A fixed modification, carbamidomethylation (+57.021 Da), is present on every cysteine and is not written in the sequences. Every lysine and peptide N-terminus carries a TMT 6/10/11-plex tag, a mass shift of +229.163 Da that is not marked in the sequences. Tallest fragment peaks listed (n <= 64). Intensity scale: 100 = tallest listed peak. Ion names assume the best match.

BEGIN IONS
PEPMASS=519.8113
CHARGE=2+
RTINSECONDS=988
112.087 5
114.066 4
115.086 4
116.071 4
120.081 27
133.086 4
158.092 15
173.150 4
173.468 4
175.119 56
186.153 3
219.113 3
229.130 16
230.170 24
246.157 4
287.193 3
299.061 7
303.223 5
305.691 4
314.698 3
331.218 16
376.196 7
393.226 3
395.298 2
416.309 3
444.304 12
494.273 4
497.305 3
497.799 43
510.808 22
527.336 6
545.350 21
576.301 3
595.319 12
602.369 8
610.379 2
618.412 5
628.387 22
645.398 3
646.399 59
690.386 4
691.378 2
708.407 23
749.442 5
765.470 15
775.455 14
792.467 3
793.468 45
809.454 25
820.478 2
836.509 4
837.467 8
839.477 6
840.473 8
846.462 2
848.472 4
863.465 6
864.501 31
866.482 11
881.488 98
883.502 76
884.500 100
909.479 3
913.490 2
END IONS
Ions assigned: y1 (175.119), y2 (246.157), y3 (393.226), y4 (494.273), y5 (595.319), y6 (708.407), b1 (331.218), b2 (444.304), b3 (545.350), b4 (646.399), b5 (793.468), b6 (864.501), y1-NH3 (158.092), y2-NH3 (229.130), y3-NH3 (376.196), y6-NH3 (691.378), b3-H2O (527.336), b4-H2O (628.387), b5-H2O (775.455), a1 (303.223), a2 (416.309), a5 (765.470), a6 (836.509), precursor-H2O 2+ (510.808), internal FA (219.113), imm. R-NH3 (112.087), imm. F (120.081), tag ion (230.170)
Sequence: TLTTFAR [secure]
Mass error: +0.8 ppm; Matched intensity: 50%; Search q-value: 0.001; Protein match: Elongation factor Tu, chloroplastic (CHLRE_12g516200v5, A8JHX9); Protein positions: 221-227; Organism: Chlamydomonas reinhardtii; Neutral mass: 1037.608 Da

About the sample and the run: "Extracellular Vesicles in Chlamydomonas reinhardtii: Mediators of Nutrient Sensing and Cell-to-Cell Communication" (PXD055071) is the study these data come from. Biological source: Chlamydomonas reinhardtii. Experimental condition: material: extracellular vesicles from culture medium. Digest: trypsin. Fragment spectra were generated by HCD and measured on Orbitrap Fusion.